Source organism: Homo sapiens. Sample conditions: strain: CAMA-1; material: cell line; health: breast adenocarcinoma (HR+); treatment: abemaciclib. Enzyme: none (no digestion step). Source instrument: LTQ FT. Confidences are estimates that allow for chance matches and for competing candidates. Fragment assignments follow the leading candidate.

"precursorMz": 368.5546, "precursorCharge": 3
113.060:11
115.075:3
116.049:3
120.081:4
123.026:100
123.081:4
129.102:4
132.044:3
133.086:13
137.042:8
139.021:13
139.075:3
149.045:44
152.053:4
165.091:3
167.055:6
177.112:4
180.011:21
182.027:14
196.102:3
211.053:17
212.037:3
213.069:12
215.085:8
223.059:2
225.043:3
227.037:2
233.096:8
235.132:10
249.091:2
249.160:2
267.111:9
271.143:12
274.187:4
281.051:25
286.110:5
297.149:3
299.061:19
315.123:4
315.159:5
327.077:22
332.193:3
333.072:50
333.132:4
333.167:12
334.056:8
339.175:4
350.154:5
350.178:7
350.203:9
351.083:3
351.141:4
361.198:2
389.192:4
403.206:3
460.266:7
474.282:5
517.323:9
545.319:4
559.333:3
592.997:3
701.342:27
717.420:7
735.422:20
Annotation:
361.20	y2 +RW
460.27	y3 +V
559.33	y4 +V
474.28	b4
545.32	b5 +A
517.32	a5
120.08	imm F
Shortlist:
- RLFGAVVRW (probable, 90%)
Modified residues: none; Monoisotopic mass: 1102.6400 Da; Mass error: +1.8 ppm; Explained intensity: 5%; Cleavages seen: 4 of 8; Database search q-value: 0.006; Protein's organism: Homo sapiens